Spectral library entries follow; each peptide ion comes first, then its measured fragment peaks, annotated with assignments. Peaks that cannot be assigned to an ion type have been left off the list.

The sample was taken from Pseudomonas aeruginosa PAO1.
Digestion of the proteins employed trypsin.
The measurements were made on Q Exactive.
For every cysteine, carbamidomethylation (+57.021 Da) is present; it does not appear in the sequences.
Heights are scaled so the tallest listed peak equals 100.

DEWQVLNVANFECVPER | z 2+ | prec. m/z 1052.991
159.091;76 = Imm-W
175.119;21 = y1
200.138;4 = QV-CO internal
228.134;12 = QV internal
245.076;16 = b2
315.144;61 = WQ internal
327.200;3 = VLN internal
341.217;3 = QVL internal
384.187;11 = y3-NH3
401.213;100 = y3
413.144;4 = b3-H2O
414.213;11 = WQV internal
431.155;33 = b3
455.260;4 = QVLN internal
500.282;13 = y4
541.204;4 = b4-H2O
559.212;36 = b4
641.260;10 = b5-NH3
658.284;38 = b5
660.309;21 = y5
771.364;5 = b6
789.353;16 = y6
936.428;13 = y7
967.452;4 = b8-NH3
984.480;11 = b8
1050.466;34 = y8
1121.502;99 = y9
1220.567;25 = y10
1317.594;10 = y11-NH3
1334.615;61 = y11
1430.667;4 = y12-NH3
1447.691;71 = y12
1448.695;73 = y12+i
1546.769;26 = y13
1547.773;36 = y13+i
Match confidence: secure

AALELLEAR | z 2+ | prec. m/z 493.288
157.133;14 = AL-CO internal
158.092;11 = y1-NH3
175.119;30 = y1
185.129;15 = AL internal
199.182;4 = LL-CO internal
215.138;35 = LE-CO internal
227.173;3 = LL internal
229.129;6 = y2-NH3
243.134;39 = LE internal
246.155;51 = y2
256.166;14 = b3
314.172;11 = ALE internal
356.217;11 = LEL internal
375.198;20 = y3
385.208;6 = b4
488.282;64 = y4
601.366;100 = y5
712.397;18 = y6-H2O
730.406;95 = y6
843.490;33 = y7
Match confidence: secure

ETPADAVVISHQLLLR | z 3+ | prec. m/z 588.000
159.076;4 = AD-CO internal
169.097;33 = PA internal
171.112;5 = AV internal
171.149;5 = VV-CO internal
175.119;35 = y1
187.071;19 = AD internal
199.144;5 = VV internal
201.122;4 = IS internal
203.102;27 = a2
213.087;15 = b2-H2O
225.098;9 = SH internal
231.097;16 = b2
258.108;22 = ADA internal
270.180;11 = AVV internal
271.177;4 = y2-NH3
284.123;81 = PAD internal
286.139;47 = DAV internal
288.203;12 = y2
310.140;8 = b3-H2O
355.160;53 = PADA internal
357.175;28 = ADAV internal
385.206;12 = DAVV internal
390.247;15 = y6²⁺
401.286;14 = y3
433.763;24 = y7²⁺
454.228;32 = PADAV internal
490.305;14 = y8²⁺
511.302;33 = y14³⁺
511.637;43 = y14³⁺+i
514.373;25 = y4
539.840;26 = y9²⁺
624.892;8 = y11²⁺
625.397;14 = y5-NH3
642.426;41 = y5
682.405;26 = y12²⁺
717.921;21 = y13²⁺
766.451;13 = y14²⁺
779.485;38 = y6
849.495;4 = y7-NH3
866.517;100 = y7
979.605;80 = y8
1078.672;54 = y9
1177.736;12 = y10
Match confidence: secure